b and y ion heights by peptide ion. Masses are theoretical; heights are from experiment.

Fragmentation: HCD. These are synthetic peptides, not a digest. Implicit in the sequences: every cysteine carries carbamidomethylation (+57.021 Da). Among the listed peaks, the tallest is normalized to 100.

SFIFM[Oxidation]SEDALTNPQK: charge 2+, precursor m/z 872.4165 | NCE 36
pic 147.113 / 6 (y1)
pic 235.108 / 81 (b2)
pic 275.171 / 6 (y2)
pic 348.192 / 26 (b3)
pic 372.224 / 100 (y3)
pic 486.267 / 27 (y4)
pic 495.260 / 5 (b4)
pic 587.315 / 22 (y5)
pic 700.399 / 17 (y6)
pic 771.436 / 12 (y7)
pic 886.463 / 12 (y8)
pic 1015.505 / 10 (y9)
pic 1102.537 / 30 (y10)
pic 1249.573 / 8 (y11)

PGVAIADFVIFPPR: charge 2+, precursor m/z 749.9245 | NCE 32
pic 155.081 / 49 (b2)
pic 175.119 / 11 (y1)
pic 254.150 / 63 (b3)
pic 272.172 / 4 (y2)
pic 325.187 / 97 (b4)
pic 369.224 / 50 (y3)
pic 438.271 / 21 (b5)
pic 509.308 / 9 (b6)
pic 516.293 / 22 (y4)
pic 624.335 / 12 (b7)
pic 629.377 / 21 (y5)
pic 728.445 / 18 (y6)
pic 771.404 / 5 (b8)
pic 870.472 / 6 (b9)
pic 875.514 / 44 (y7)
pic 983.556 / 5 (b10)
pic 990.541 / 41 (y8)
pic 1061.578 / 100 (y9)
pic 1130.625 / 4 (b11)
pic 1174.662 / 48 (y10)
pic 1245.699 / 44 (y11)
pic 1344.767 / 6 (y12)
pic 1401.789 / 13 (y13)

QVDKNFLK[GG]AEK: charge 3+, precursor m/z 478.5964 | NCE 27
pic 147.113 / 16 (y1)
pic 228.134 / 4 (b2)
pic 276.155 / 9 (y2)
pic 295.169 / 5 (y4²⁺)
pic 347.193 / 33 (y3)
pic 351.711 / 5 (y5²⁺)
pic 366.687 / 2 (b6²⁺)
pic 425.245 / 5 (y6²⁺)
pic 471.256 / 1 (b4)
pic 482.267 / 2 (y7²⁺)
pic 546.314 / 8 (y8²⁺)
pic 585.299 / 2 (b5)
pic 589.330 / 100 (y4)
pic 603.828 / 39 (y9²⁺)
pic 644.338 / 6 (b10²⁺)
pic 653.362 / 12 (y10²⁺)
pic 702.414 / 23 (y5)
pic 732.367 / 5 (b6)
pic 845.452 / 6 (b7)
pic 849.483 / 7 (y6)
pic 963.526 / 5 (y7)

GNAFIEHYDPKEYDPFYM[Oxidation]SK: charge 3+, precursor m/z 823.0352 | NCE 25
pic 147.113 / 1 (y1)
pic 172.072 / 4 (b2)
pic 243.109 / 6 (b3)
pic 390.177 / 3 (b4)
pic 662.300 / 3 (y10²⁺)
pic 701.325 / 5 (b12²⁺)
pic 710.826 / 100 (y11²⁺)
pic 768.340 / 2 (y12²⁺)
pic 769.363 / 3 (b7)
pic 782.857 / 1 (b13²⁺)
pic 788.365 / 27 (y6)
pic 840.370 / 18 (b14²⁺)
pic 849.871 / 1 (y13²⁺)
pic 903.392 / 5 (y7)
pic 918.401 / 3 (y14²⁺)
pic 932.426 / 2 (b8)
pic 962.431 / 2 (b16²⁺)
pic 982.922 / 9 (y15²⁺)
pic 1039.464 / 7 (y16²⁺)
pic 1047.453 / 60 (b9)
pic 1066.455 / 5 (y8)
pic 1112.998 / 6 (y17²⁺)
pic 1148.517 / 2 (y18²⁺)
pic 1195.498 / 6 (y9)

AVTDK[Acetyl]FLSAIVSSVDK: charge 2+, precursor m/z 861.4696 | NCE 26
pic 147.113 / 3 (y1)
pic 171.113 / 19 (b2)
pic 262.140 / 11 (y2)
pic 272.160 / 9 (b3)
pic 361.208 / 5 (y3)
pic 387.187 / 29 (b4)
pic 448.240 / 14 (y4)
pic 535.272 / 44 (y5)
pic 557.293 / 25 (b5)
pic 634.341 / 33 (y6)
pic 668.380 / 14 (y12²⁺)
pic 704.361 / 21 (b6)
pic 725.893 / 4 (y13²⁺)
pic 747.425 / 28 (y7)
pic 776.417 / 22 (y14²⁺)
pic 817.445 / 18 (b7)
pic 818.462 / 38 (y8)
pic 825.951 / 2 (y15²⁺)
pic 904.477 / 6 (b8)
pic 905.494 / 100 (y9)
pic 975.515 / 6 (b9)
pic 1018.578 / 91 (y10)
pic 1088.599 / 8 (b10)
pic 1165.646 / 87 (y11)
pic 1187.667 / 5 (b11)
pic 1335.752 / 18 (y12)
pic 1450.779 / 18 (y13)
pic 1551.826 / 14 (y14)

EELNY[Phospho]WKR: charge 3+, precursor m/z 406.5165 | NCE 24
pic 175.119 / 9 (y1)
pic 245.150 / 3 (y3²⁺)
pic 259.092 / 2 (b2)
pic 303.214 / 4 (y2)
pic 366.665 / 30 (y4²⁺)
pic 423.687 / 100 (y5²⁺)
pic 480.229 / 91 (y6²⁺)
pic 489.293 / 10 (y3)
pic 544.750 / 4 (y7²⁺)
pic 732.323 / 11 (y4)
pic 846.366 / 7 (y5)

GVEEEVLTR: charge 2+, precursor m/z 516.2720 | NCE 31
pic 157.097 / 54 (b2)
pic 175.119 / 14 (y1)
pic 276.167 / 33 (y2)
pic 286.140 / 12 (b3)
pic 389.251 / 62 (y3)
pic 415.182 / 3 (b4)
pic 488.319 / 46 (y4)
pic 544.225 / 3 (b5)
pic 617.362 / 57 (y5)
pic 746.404 / 71 (y6)
pic 857.425 / 21 (b8)
pic 875.447 / 100 (y7)

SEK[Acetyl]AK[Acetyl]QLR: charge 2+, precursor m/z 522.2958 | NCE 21
pic 175.119 / 18 (y1)
pic 217.082 / 24 (b2)
pic 288.203 / 13 (y2)
pic 387.187 / 43 (b3)
pic 414.259 / 100 (y6²⁺)
pic 416.262 / 17 (y3)
pic 458.225 / 12 (b4)
pic 478.780 / 9 (y7²⁺)
pic 586.367 / 28 (y4)
pic 628.330 / 13 (b5)
pic 657.404 / 60 (y5)
pic 756.389 / 8 (b6)
pic 827.510 / 37 (y6)
pic 869.473 / 12 (b7)

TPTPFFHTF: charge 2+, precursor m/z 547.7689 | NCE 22
pic 166.086 / 99 (y1)
pic 199.108 / 51 (b2)
pic 267.134 / 27 (y2)
pic 300.155 / 32 (b3)
pic 398.195 / 12 (y6²⁺)
pic 404.193 / 8 (y3)
pic 414.706 / 16 (b7²⁺)
pic 448.719 / 74 (y7²⁺)
pic 465.229 / 57 (b8²⁺)
pic 497.245 / 59 (y8²⁺)
pic 698.330 / 7 (y5)
pic 795.382 / 100 (y6)
pic 828.404 / 15 (b7)
pic 896.430 / 45 (y7)

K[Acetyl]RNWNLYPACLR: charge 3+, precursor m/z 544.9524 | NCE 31
pic 175.119 / 2 (y1)
pic 288.203 / 1 (y2)
pic 308.665 / 15 (y5²⁺)
pic 314.172 / 1 (b4²⁺)
pic 371.193 / 15 (b5²⁺)
pic 390.197 / 2 (y6²⁺)
pic 427.735 / 8 (b6²⁺)
pic 441.257 / 2 (b3)
pic 448.234 / 3 (y3)
pic 519.271 / 7 (y4)
pic 616.324 / 100 (y5)
pic 627.336 / 3 (b4)
pic 741.379 / 24 (b5)
pic 779.387 / 12 (y6)
pic 854.463 / 30 (b6)
pic 892.471 / 3 (y7)
pic 1017.526 / 6 (b7)

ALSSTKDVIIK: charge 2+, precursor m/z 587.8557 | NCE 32
pic 147.113 / 71 (y1)
pic 185.128 / 57 (b2)
pic 260.197 / 49 (y2)
pic 272.160 / 14 (b3)
pic 373.281 / 10 (y3)
pic 401.719 / 2 (b8²⁺)
pic 408.763 / 8 (y7²⁺)
pic 452.279 / 21 (y8²⁺)
pic 458.261 / 1 (b9²⁺)
pic 460.240 / 2 (b5)
pic 472.349 / 19 (y4)
pic 495.795 / 100 (y9²⁺)
pic 552.337 / 34 (y10²⁺)
pic 587.376 / 19 (y5)
pic 703.362 / 23 (b7)
pic 715.471 / 17 (y6)
pic 802.430 / 43 (b8)
pic 816.519 / 21 (y7)
pic 903.551 / 29 (y8)
pic 915.515 / 47 (b9)
pic 990.583 / 100 (y9)
pic 1028.599 / 11 (b10)
pic 1103.667 / 2 (y10)

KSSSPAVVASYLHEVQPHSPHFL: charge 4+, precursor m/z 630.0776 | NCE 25
pic 132.102 / 40 (y1)
pic 279.170 / 20 (y2)
pic 558.288 / 40 (b6)
pic 657.357 / 60 (b7)
pic 664.331 / 100 (y11²⁺)
pic 710.037 / 40 (y19³⁺)
pic 720.873 / 20 (y12²⁺)
pic 747.047 / 100 (b21³⁺)
pic 756.425 / 20 (b8)
pic 797.069 / 40 (y22³⁺)
pic 802.404 / 40 (y13²⁺)
pic 834.426 / 40 (y7)
pic 842.439 / 20 (b16²⁺)
pic 845.920 / 40 (y14²⁺)
pic 881.439 / 80 (y15²⁺)
pic 930.973 / 20 (y16²⁺)

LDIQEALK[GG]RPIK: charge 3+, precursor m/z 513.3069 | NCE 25
pic 229.118 / 19 (b2)
pic 342.202 / 3 (b3)
pic 434.790 / 1 (y6²⁺)
pic 470.309 / 4 (y7²⁺)
pic 534.830 / 16 (y8²⁺)
pic 591.336 / 1 (b9²⁺)
pic 598.859 / 37 (y9²⁺)
pic 655.401 / 97 (y10²⁺)
pic 712.915 / 100 (y11²⁺)

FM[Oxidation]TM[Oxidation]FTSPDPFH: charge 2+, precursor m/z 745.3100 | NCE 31
pic 156.077 / 76 (y1)
pic 295.111 / 47 (b2)
pic 303.145 / 12 (y2)
pic 350.158 / 2 (y6²⁺)
pic 396.159 / 24 (b3)
pic 400.198 / 100 (y3)
pic 515.225 / 7 (y4)
pic 543.194 / 12 (b4)
pic 547.734 / 3 (y9²⁺)
pic 598.258 / 6 (y10²⁺)
pic 612.278 / 55 (y5)
pic 671.776 / 3 (y11²⁺)
pic 690.263 / 4 (b5)
pic 699.310 / 42 (y6)
pic 791.310 / 3 (b6)
pic 800.357 / 39 (y7)
pic 878.342 / 2 (b7)
pic 947.426 / 37 (y8)
pic 1090.422 / 2 (b9)
pic 1094.461 / 14 (y9)
pic 1195.509 / 36 (y10)